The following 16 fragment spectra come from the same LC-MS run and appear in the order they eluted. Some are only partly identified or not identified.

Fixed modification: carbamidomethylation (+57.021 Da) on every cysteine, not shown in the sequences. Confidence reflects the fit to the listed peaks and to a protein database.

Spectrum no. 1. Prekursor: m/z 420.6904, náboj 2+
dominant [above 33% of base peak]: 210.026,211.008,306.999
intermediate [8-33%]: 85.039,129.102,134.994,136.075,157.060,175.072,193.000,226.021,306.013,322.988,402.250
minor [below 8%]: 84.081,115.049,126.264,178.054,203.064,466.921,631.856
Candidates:
  SDAEYQK (tentative)
Ions assigned: {"imm K-NH3": 84.081, "y1-H2O": 129.102, "imm Y": 136.075, "a2": 175.072, "b2": 203.064}

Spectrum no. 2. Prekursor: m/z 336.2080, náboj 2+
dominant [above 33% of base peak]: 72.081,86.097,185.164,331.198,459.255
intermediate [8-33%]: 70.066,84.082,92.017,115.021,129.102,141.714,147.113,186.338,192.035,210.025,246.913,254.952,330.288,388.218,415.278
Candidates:
  VIAGPSK (good)
Ions assigned: {"imm P": 70.066, "imm V": 72.081, "imm K-NH3": 84.082, "imm L/I": 86.097, "y1-H2O": 129.102, "y1": 147.113, "a2": 185.164, "y3": 331.198, "y4": 388.218, "y5": 459.255}

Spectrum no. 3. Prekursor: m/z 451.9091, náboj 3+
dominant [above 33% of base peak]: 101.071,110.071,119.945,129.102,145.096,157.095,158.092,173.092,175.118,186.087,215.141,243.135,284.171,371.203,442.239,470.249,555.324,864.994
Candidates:
  IENASGQVIASHK (good)
Ions assigned: {"imm Q": 101.071, "imm H": 110.071, "y1-H2O": 129.102, "a2": 215.141, "b2": 243.135, "y2": 284.171, "y3": 371.203, "y4": 442.239, "y5": 555.324}

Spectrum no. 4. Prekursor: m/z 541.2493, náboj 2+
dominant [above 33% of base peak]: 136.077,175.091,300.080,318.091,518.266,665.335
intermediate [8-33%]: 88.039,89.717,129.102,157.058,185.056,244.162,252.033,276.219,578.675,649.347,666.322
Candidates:
  DSDVFNTQR (good)
Ions assigned: {"a1": 88.039, "b2-H2O": 185.056, "b3-H2O": 300.080, "b3": 318.091, "y4": 518.266, "y5": 665.335}

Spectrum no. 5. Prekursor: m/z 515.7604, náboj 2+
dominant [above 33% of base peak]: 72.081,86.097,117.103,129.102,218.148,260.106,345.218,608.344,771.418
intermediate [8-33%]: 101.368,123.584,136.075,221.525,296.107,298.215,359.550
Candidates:
  VCYFTGRK (good)
Ions assigned: {"imm V": 72.081, "y1-H2O": 129.102, "imm Y": 136.075, "b2": 260.106, "y5": 608.344, "y6": 771.418}

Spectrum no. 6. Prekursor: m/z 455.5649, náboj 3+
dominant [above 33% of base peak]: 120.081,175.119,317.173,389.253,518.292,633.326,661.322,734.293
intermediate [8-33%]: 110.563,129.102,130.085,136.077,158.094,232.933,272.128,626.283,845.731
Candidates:
  IERDFADETIR (firm)
Ions assigned: {"imm F": 120.081, "y1-NH3": 158.094, "y1": 175.119, "y3": 389.253, "y4": 518.292, "y5": 633.326, "b5": 661.322}

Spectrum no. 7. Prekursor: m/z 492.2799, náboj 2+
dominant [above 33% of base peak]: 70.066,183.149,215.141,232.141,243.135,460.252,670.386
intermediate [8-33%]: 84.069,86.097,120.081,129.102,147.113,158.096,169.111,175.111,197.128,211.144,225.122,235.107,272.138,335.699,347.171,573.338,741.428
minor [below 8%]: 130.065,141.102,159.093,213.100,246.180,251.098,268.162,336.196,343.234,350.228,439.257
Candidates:
  ELAPIIDGR (firm)
Ions assigned: {"imm P": 70.066, "imm L/I": 86.097, "internal-PI-CO": 183.149, "internal-PI": 211.144, "a2": 215.141, "b2-H2O": 225.122, "y2": 232.141, "b2": 243.135, "y6++": 335.699, "y3": 347.171, "internal-PIID": 439.257, "y4": 460.252, "y5": 573.338, "y6": 670.386, "y7": 741.428}

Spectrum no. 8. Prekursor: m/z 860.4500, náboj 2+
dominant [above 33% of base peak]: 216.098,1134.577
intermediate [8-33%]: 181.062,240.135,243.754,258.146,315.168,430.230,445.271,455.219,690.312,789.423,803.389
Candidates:
  SQVSALPTFSEQIGQK (good)
Ions assigned: {"b2": 216.098, "y2-NH3": 258.146, "b3": 315.168, "y4": 445.271, "b5-H2O": 455.219, "internal-PTFSEQ": 690.312, "y7": 789.423, "y10": 1134.577}

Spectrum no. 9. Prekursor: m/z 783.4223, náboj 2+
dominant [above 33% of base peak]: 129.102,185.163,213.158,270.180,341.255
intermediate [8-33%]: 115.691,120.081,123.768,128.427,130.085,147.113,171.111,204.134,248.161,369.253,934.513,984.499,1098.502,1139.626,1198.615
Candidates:
  VLGVVNGTSNFMVTK (good)
Ions assigned: {"imm F": 120.081, "y1-H2O": 129.102, "y1-NH3": 130.085, "y1": 147.113, "a2": 185.163, "b2": 213.158, "y2": 248.161, "b3": 270.180, "a4": 341.255, "b4": 369.253, "y9": 984.499}

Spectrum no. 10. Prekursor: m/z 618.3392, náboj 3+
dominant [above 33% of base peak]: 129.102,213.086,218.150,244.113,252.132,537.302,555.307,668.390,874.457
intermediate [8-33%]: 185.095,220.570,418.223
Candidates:
  TPATIAIPDVAGQTVAEAK (good)
Ions assigned: {"y1-H2O": 129.102, "internal-PD": 213.086, "y2": 218.150, "b3-H2O": 252.132, "y4": 418.223, "b6-H2O": 537.302, "b6": 555.307, "b7": 668.390, "y9": 874.457}

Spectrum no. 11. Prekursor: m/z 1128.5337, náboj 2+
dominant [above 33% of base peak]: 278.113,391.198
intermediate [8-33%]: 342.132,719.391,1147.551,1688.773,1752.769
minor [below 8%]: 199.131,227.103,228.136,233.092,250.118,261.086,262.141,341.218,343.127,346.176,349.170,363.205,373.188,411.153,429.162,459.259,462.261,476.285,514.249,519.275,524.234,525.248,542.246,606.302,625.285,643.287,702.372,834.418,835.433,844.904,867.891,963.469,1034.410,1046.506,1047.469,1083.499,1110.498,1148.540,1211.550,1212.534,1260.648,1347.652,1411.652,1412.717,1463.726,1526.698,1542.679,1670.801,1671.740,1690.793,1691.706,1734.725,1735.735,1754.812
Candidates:
  YNLLPEDSITM[+15.9949]EDLSGLSDK (firm)
Ions assigned: {"internal-PE": 227.103, "internal-NL": 228.136, "a2": 250.118, "b2-NH3": 261.086, "y2": 262.141, "b2": 278.113, "internal-NLL": 341.218, "internal-PED": 342.132, "y3": 349.170, "a3": 363.205, "b3-H2O": 373.188, "b3": 391.198, "internal-PEDS": 429.162, "y4": 462.261, "y5": 519.275, "internal-PEDSI": 542.246, "y6": 606.302, "y7-NH3": 702.372, "y7": 719.391, "y8": 834.418, "y16-H2O++": 867.891, "y9": 963.469, "y10-CH4SO": 1046.506, "y10": 1110.498, "y11-CH4SO": 1147.551, "y11": 1211.550, "y13": 1411.652, "y14": 1526.698, "y16-NH3": 1735.735, "y16": 1752.769}

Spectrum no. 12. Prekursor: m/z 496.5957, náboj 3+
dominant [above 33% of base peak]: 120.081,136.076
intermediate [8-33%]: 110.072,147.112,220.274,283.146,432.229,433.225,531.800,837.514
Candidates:
  FYDPGHLLLPGMK (good)
Ions assigned: {"imm H": 110.072, "imm F": 120.081, "imm Y": 136.076, "y1": 147.112, "a2": 283.146, "y4": 432.229, "y10++": 531.800}

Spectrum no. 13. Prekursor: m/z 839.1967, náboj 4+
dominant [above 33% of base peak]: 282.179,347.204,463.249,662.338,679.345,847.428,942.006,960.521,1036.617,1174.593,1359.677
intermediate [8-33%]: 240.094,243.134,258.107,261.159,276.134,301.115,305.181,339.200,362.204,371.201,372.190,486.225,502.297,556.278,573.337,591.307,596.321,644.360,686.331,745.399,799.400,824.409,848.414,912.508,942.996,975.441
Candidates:
  AGFVEASPIQEQTIPLALEGKDVIGQAQTGTGK (good)
Ions assigned: {"b3": 276.134, "internal-PLA": 282.179, "y3": 305.181, "internal-PIQ": 339.200, "y4": 362.204, "y5": 463.249, "b5-H2O": 486.225, "y6": 591.307, "y7": 662.338, "y9": 847.428, "y19++": 942.006, "y10": 960.521, "y12": 1174.593}

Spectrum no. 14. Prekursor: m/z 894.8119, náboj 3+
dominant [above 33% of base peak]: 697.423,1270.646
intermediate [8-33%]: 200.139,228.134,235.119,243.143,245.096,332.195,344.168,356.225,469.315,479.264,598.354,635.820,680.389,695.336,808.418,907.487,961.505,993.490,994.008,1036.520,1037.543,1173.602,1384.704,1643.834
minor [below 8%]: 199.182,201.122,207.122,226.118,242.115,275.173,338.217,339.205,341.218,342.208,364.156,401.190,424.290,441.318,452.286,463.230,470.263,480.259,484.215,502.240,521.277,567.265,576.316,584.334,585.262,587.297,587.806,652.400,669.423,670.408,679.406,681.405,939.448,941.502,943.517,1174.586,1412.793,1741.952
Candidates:
  KNLIEVPM[+15.9949]VGTTIPHEVLSEFGGAK (firm)
Ions assigned: {"y2-H2O": 200.139, "y2-NH3": 201.122, "internal-PH-CO": 207.122, "b2-NH3": 226.118, "internal-NL": 228.134, "internal-PH": 235.119, "b2": 243.143, "internal-PM[+15.9949]": 245.096, "y3": 275.173, "y4": 332.195, "b3-H2O": 338.217, "b3-NH3": 339.205, "internal-NLI": 341.218, "b3": 356.225, "a4": 441.318, "b4-NH3": 452.286, "internal-PHEV": 463.230, "b4": 469.315, "internal-NLIE": 470.263, "y5": 479.264, "internal-PHEVL": 576.316, "y11++": 587.297, "b5": 598.354, "y12++": 635.820, "b6-H2O": 679.406, "b6-NH3": 680.389, "y7": 695.336, "b6": 697.423, "y8": 808.418, "y9": 907.487, "b8": 941.502, "y19-CH4SO++": 961.505, "y19++": 993.490, "y10": 1036.520, "y11": 1173.602, "y12": 1270.646, "b13": 1412.793}

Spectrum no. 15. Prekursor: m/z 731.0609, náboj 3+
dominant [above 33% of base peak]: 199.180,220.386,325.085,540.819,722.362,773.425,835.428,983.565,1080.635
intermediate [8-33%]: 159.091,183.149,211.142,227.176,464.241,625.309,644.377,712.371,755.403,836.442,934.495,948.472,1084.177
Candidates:
  IIQLTPDLWYLSGGGLESTK (tentative)
Ions assigned: {"imm W": 159.091, "a2": 199.180, "b2": 227.176, "y4": 464.241, "y9": 835.428}

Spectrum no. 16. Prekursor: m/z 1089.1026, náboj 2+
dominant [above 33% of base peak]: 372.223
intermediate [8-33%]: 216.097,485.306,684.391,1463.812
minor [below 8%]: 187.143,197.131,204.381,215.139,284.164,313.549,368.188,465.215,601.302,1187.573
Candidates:
  ITSQQGVYLYNLIAQIPGAK (good)
Ions assigned: {"a2": 187.143, "b2-H2O": 197.131, "b2": 215.139, "internal-SQ": 216.097, "b3-H2O": 284.164, "y4": 372.223, "y5": 485.306, "y7": 684.391, "y13": 1463.812}

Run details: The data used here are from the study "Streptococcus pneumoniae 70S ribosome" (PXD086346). The analysed material came from Streptococcus pneumoniae TIGR4. The study checks for ribosomal protein bL27 and its N-terminal processing in purified 70S ribosomes of Streptococcus pneumoniae. Ribosomes from wild-type TIGR4 are compared with those from a TIGR4 mutant lacking the Prp protease, one run each. Recorded for this sample: strain: TIGR4; material: purified 70S ribosome; extract: in-gel trypsin digest, three gel slices. Protease: trypsin. The peptides were measured on Q Exactive HF.